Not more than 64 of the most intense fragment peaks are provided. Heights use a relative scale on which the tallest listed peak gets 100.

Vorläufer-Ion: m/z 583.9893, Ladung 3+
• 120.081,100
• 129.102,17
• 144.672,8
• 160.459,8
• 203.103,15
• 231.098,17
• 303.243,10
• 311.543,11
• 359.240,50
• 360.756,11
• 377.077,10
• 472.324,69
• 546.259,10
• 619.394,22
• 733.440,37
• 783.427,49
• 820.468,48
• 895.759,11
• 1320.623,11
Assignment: TELKPDVFSNFIALR 99%
Formula: C81H128N20O23; Theoretical neutral mass: 1748.9461 Da; Intensity explained: 81%; From protein: Ras guanine nucleotide exchange factor L-like (LOC113498427, A0A7E5W0Q9); Protein positions: 215-229; Organism: Trichoplusia ni
Fragment annotation: {"120.081": "Imm-F", "203.103": "a2", "231.098": "b2", "359.240": "y3", "472.324": "y4", "546.259": "PDVFS internal", "619.394": "y5", "733.440": "y6", "783.427": "b7", "820.468": "y7"}

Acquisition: The study covers Spodoptera frugiperda and Trichoplusia ni. Recorded for this sample: strain: High Five; material: cells; extract: tryptic peptides, high pH reversed-phase prefractionated; method: MaxQuant Andromeda peak list, HCD FTMS. Protein digestion was performed with trypsin. Fragment peaks have been charge-reduced to 1+ wherever their charge could be determined.